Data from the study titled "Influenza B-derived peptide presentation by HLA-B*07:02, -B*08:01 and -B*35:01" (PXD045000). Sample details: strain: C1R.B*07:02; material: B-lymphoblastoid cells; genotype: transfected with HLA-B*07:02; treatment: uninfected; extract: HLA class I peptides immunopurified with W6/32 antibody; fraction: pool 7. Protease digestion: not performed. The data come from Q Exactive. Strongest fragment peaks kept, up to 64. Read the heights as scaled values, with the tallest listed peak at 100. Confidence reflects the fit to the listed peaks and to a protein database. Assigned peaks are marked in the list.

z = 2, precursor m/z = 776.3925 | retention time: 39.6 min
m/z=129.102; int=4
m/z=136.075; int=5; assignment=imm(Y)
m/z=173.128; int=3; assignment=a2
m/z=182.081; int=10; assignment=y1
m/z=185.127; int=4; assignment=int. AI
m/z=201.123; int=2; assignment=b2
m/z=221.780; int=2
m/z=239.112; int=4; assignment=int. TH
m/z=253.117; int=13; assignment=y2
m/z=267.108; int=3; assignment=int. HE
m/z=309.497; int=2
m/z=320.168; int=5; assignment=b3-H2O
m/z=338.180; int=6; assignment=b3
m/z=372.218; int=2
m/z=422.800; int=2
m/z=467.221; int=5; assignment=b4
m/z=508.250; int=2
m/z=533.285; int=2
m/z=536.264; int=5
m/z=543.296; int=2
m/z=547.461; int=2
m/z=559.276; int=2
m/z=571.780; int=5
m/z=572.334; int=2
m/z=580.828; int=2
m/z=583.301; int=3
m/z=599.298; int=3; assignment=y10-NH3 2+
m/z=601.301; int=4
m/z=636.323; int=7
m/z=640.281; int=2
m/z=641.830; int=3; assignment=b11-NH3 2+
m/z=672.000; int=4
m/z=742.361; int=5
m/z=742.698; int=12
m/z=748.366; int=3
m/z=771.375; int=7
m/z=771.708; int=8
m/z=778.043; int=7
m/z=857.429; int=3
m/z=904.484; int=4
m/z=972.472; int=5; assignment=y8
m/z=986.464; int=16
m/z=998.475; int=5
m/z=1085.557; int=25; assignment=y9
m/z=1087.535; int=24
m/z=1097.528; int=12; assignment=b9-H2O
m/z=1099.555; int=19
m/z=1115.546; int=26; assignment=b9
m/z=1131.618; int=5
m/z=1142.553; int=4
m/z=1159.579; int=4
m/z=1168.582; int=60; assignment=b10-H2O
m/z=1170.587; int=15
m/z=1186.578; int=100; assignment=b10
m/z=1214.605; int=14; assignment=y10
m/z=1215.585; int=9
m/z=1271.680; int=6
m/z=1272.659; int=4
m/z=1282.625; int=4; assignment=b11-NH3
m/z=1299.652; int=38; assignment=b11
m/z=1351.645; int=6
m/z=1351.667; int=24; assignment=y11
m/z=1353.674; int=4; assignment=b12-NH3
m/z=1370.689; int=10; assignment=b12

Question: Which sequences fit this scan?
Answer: VTHEIDRYTAIAY
Estimated confidence: 99%

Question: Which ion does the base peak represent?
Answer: The ion observed at m/z 1186.578 is b10. It represents the first 10 residues (VTHEIDRYTA), charge 1+.

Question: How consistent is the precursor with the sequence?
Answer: The calculated m/z is 776.3937, so the error is -1.6 ppm.